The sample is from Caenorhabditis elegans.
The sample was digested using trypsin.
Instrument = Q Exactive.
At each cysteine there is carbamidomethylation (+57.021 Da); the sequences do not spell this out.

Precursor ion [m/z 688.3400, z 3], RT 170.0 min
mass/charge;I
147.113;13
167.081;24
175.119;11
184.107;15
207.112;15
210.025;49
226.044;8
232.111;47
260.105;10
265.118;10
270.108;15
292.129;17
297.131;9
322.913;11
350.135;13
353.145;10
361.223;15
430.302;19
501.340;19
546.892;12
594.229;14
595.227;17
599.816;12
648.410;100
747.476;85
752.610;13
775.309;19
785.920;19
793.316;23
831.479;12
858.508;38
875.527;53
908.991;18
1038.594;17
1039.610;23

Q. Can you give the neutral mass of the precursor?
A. 2061.998 Da; that is (m/z − 1.00728) times 3.

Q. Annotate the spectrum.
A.
y6: 648.410
y7: 747.476
y8: 875.527
a2: 232.111
y8-NH3: 858.508
b7: 793.316
y5: 501.340
y4: 430.302
b7-H2O: 775.309
y9: 1038.594
int YQ: 292.129
int PDG: 270.108
y1: 147.113
b2: 260.105
int TY: 265.118

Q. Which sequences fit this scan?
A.
* QMPDGTYMTYQVFAGLIK	firm

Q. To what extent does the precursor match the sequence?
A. The computed m/z is 688.3374; the error is therefore +3.8 ppm.